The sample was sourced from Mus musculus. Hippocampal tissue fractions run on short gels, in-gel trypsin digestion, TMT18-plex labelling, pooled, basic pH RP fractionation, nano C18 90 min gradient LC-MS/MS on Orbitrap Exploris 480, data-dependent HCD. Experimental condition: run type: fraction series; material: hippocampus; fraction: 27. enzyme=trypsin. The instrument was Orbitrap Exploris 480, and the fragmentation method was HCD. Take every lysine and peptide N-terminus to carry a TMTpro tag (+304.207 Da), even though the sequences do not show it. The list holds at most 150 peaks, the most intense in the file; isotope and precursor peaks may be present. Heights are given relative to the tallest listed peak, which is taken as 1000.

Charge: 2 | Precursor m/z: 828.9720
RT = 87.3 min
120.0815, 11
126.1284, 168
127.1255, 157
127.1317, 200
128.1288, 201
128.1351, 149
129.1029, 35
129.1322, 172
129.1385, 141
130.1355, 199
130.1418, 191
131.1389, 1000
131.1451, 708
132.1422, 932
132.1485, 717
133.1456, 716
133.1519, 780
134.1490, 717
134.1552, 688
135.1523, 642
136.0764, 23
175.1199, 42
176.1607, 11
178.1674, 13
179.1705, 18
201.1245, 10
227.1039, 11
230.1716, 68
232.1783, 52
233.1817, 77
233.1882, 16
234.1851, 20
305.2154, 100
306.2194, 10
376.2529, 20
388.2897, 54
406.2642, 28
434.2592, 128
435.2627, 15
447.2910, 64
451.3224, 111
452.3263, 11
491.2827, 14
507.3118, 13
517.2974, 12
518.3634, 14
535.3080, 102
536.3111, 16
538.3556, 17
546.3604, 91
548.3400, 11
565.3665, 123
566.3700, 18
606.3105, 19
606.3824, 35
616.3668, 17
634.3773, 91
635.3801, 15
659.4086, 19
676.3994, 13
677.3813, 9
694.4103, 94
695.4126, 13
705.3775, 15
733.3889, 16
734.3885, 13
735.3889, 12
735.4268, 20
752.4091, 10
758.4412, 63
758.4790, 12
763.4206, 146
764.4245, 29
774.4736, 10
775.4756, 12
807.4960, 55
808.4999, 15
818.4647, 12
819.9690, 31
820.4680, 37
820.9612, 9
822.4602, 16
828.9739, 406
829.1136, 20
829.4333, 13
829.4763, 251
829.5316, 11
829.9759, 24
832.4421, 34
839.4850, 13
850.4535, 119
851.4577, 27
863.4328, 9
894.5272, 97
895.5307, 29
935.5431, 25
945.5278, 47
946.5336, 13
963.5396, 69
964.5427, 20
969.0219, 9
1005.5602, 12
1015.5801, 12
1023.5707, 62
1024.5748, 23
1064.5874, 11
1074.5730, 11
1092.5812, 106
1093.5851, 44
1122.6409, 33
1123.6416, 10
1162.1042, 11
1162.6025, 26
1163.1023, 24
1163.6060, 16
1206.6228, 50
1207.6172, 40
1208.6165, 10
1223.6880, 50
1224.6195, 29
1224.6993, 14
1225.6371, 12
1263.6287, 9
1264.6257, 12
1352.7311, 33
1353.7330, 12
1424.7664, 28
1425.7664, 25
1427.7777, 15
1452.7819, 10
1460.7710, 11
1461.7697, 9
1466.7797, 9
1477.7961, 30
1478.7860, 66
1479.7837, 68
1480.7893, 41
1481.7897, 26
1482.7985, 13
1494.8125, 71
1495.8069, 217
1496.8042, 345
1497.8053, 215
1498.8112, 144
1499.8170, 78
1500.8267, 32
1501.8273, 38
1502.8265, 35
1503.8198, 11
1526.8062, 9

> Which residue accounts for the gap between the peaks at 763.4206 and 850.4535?
The interval measures 87.0329 and matches serine (S), residue mass 87.0320.

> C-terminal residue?
Lysine, written K.

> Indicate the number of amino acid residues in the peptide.
9 residues.

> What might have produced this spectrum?
ETVESLENK
Conf.: 99%
Other candidates: none in contention

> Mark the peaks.
y1: 451.32
y2: 565.37
y3: 694.41
y4: 807.50
y5: 894.53
y6: 1023.57
y7: 1122.64
y8: 1223.69
b1: 434.26
b2: 535.31
b3: 634.38
b4: 763.42
b5: 850.45
b6: 963.54
b7: 1092.58
b8: 1206.62
y2-NH3: 548.34
y3-H2O: 676.40
y3-NH3: 677.38
y6-H2O: 1005.56
b2-H2O: 517.30
b3-H2O: 616.37
b5-H2O: 832.44
b6-H2O: 945.53
b7-H2O: 1074.57
a1: 406.26
a2: 507.31
a3: 606.38
a4: 735.43
a5: 822.46
a6: 935.54
a7: 1064.59
parent-H2O(2+): 819.97
parent-NH3(2+): 820.47
parent(2+): 828.97
int TV: 201.12
tag ion: 305.22
reporter: 126.13
reporter: 127.13
reporter: 127.13
reporter: 128.13
reporter: 128.14
reporter: 129.13
reporter: 129.14
reporter: 130.14
reporter: 130.14
reporter: 131.14
reporter: 131.15
reporter: 132.14
reporter: 132.15
reporter: 133.15
reporter: 133.15
reporter: 134.15
reporter: 134.16
reporter: 135.15
tag ion M+1: 306.22
b1 M+1: 435.26
y1 M+1: 452.33
b2 M+1: 536.31
y2 M+1: 566.37
b3 M+1: 635.38
y3 M+1: 695.41
b4 M+1: 764.42
y4 M+1: 808.50
parent(2+) M+1: 829.48
parent(2+) M+2: 829.98
b5 M+1: 851.46
y5 M+1: 895.53
b6-H2O M+1: 946.53
b6 M+1: 964.54
y6 M+1: 1024.57
b7 M+1: 1093.59
y7 M+1: 1123.64
b8 M+1: 1207.62
b8 M+2: 1208.62
y8 M+1: 1224.70

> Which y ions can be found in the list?
y1, y2, y3, y4, y5, y6, y7 and y8.

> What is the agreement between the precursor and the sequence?
Computed m/z 828.9686, giving +4.1 ppm error.

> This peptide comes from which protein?
Centrosomal protein of 135 kDa (Cep135, Q6P5D4), residues 636 to 644.

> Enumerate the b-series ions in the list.
b1, b2, b3, b4, b5, b6, b7 and b8.